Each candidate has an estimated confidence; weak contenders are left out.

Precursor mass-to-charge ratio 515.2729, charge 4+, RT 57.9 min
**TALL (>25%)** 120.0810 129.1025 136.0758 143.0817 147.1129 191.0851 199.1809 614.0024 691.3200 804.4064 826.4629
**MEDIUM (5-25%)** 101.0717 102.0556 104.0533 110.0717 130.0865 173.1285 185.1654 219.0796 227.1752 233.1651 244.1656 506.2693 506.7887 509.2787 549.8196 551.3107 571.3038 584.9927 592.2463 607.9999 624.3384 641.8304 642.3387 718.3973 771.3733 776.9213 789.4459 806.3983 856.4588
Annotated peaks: 102.0556 imm E, 104.0533 imm M, 120.0810 imm F, 129.1025 y1-H2O+, 130.0865 y1-NH3+, 147.1129 y1+, 191.0851 a2+, 219.0796 b2+, 551.3107 y14+++, 584.9927 y15+++, 614.0024 y16+++, 642.3387 y11++, 776.9213 y13++, 826.4629 y14++
Peptide matches:
1. SMSTVIRKPEGGFRMFSK (confidence 0.90)
Modified residues: none | Formula: C90H148N26O25S2 | Monoisotopic mass: 2057.0550 Da | Matched intensity: 45% | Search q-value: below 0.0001 | Protein match: Plasma membrane calcium-transporting ATPase 4 (Atp2b4, Q6Q477) | Order not shown by the fragments: S1-M2, I6-R7, K8-S17

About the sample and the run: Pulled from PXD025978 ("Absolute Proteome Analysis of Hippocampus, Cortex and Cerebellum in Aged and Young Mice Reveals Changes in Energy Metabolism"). The biological material was derived from Mus musculus. Conditions of this sample: strain: C57BL/10J; extract: SDS lysate, MED FASP LysC and trypsin digest. Digestion enzyme: trypsin. Fragment spectra were generated by HCD and measured on Q Exactive HF.